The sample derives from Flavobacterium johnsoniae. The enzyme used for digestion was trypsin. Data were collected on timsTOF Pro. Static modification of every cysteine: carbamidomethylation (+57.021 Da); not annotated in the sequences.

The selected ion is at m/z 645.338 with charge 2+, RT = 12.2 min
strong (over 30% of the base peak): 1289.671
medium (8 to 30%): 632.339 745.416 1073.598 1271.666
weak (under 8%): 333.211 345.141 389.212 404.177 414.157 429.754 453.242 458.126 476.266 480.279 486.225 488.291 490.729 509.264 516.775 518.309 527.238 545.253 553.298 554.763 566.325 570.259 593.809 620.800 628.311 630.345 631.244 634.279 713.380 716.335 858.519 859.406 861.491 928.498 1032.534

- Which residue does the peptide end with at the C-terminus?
  Lysine (K)

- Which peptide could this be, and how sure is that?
  SENTLLDKNQK - near certain

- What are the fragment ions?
  internal ENT = 345.141, y3 = 389.212, b4-H2O = 414.157, y7++ = 429.754, y8++ = 480.279, b5-H2O = 527.238, b5 = 545.253, y5 = 632.339, y6 = 745.416, y7 = 858.519, y9 = 1073.598, p = 1289.671